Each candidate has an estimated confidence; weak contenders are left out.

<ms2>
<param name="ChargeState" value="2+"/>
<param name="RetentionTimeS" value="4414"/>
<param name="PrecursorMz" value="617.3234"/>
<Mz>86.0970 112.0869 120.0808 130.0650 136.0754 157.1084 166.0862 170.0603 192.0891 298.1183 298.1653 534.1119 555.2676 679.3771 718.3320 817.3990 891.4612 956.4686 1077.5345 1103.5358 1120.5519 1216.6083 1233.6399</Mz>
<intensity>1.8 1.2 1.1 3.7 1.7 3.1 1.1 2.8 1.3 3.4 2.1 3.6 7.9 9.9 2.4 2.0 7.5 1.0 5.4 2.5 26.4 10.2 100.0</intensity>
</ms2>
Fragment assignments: Imm-L/I = 86.10; Imm-R-NH3 = 112.09; Imm-Y = 136.08; b4 = 555.27; y5 = 679.38; b5 = 718.33; b6 = 817.40; y7 = 891.46; b7-NH3 = 956.47; y8 = 1077.53; p = 1233.64
Sequence: RWPDYVREL
Probability: 0.99
Chemical formula: C57H84N16O15
Calculated monoisotopic mass: 1232.6302 Da
Error: +1.7 ppm
Protein match: ATP-dependent DNA/RNA helicase DHX36 (DHX36, Q9H2U1)
Precursor neutral mass: 1232.632 Da

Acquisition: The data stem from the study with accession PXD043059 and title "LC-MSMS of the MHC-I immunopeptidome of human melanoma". Origin (species): Homo sapiens. Enzyme: none (no digestion step). Which instrument? orbitrap.